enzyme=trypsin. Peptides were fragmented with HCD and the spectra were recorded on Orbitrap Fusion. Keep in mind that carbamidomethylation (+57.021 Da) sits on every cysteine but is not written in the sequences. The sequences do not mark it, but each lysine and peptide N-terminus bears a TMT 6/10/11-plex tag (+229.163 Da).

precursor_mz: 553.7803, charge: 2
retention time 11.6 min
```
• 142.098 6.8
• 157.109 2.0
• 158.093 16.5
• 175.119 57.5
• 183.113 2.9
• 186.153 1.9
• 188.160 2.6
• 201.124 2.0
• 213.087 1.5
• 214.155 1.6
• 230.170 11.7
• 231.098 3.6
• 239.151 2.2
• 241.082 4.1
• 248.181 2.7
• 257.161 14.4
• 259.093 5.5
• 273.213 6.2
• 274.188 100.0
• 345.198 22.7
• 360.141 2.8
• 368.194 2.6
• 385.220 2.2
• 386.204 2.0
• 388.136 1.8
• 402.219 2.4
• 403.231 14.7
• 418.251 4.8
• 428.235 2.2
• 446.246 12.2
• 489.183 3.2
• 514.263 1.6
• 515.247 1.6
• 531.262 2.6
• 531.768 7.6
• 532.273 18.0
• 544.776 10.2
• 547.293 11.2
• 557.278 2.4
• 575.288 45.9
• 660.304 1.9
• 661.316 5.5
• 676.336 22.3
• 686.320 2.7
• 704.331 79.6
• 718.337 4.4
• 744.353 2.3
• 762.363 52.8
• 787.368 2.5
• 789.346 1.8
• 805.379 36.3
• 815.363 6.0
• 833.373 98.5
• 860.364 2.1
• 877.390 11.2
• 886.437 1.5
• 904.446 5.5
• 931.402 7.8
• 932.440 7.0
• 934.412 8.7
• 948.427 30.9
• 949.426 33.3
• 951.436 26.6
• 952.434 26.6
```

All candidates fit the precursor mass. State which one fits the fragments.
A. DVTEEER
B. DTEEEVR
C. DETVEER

The peptide is DTEEEVR (B). Matches among the b and y ions: 4 for A, 12 for B and 6 for C.

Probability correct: 0.99
Peak identities: 274.188 y2, 833.373 b5, 704.331 b4, 175.119 y1, 762.363 y6, 575.288 b3, 805.379 a5, 345.198 b1, 676.336 a4, 532.273 y4, 158.093 y1-NH3, 403.231 y3, 257.161 y2-NH3, 446.246 b2, 230.170 tag ion, 547.293 a3, 544.776 parent-H2O 2+, 932.440 b6, 815.363 b5-H2O, 661.316 y5, 259.093 internal EE, 904.446 a6, 418.251 a2, 241.082 internal EE-H2O, 231.098 internal TE, 489.183 internal TEEE, 360.141 internal TEE, 686.320 b4-H2O, 557.278 b3-H2O, 744.353 y6-H2O, 385.220 y3-H2O, 428.235 b2-H2O, 157.109 y1-H2O, 386.204 y3-NH3, 388.136 internal EEE, 515.247 y4-NH3, 514.263 y4-H2O, 213.087 internal TE-H2O